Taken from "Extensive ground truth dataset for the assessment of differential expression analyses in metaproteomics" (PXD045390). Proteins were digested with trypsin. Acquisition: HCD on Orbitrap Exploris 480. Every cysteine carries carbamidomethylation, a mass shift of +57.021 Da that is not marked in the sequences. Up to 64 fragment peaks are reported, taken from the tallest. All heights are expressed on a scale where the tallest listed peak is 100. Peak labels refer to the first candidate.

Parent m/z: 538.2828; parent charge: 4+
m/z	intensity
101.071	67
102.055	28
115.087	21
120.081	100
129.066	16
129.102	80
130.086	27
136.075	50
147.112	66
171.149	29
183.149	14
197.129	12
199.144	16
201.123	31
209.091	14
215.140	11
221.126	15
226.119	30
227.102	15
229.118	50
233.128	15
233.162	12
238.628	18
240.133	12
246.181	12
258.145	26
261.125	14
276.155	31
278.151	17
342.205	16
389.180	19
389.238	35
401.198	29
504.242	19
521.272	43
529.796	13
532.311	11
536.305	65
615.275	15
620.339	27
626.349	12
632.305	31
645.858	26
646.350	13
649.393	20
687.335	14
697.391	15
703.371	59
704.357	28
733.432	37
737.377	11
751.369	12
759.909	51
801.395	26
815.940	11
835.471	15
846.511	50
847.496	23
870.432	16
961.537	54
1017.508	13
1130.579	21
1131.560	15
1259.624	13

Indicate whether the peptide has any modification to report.
No.

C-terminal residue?
Lysine, symbol K.

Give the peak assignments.
147.112 y1; 276.155 y2; 389.238 y3; 536.305 y4; 649.393 y5; 645.858 y10++; 703.371 y11++; 759.909 y12++; 504.242 b4; 632.305 b5; 1131.560 b9; 687.335 b11++; 751.369 b12++; 129.102 y1-H2O; 130.086 y1-NH3; 258.145 y2-H2O; 226.119 b2-H2O; 227.102 b2-NH3; 615.275 b5-NH3; 201.123 LD-CO internal; 229.118 LD internal; 233.128 PY-CO internal; 261.125 PY internal; 389.180 PYQ internal; 101.071 immonium Q; 102.055 immonium E; 120.081 immonium F; 136.075 immonium Y

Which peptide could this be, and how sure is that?
  DKPYQLDDRLEQLFLEK | near certain, 99%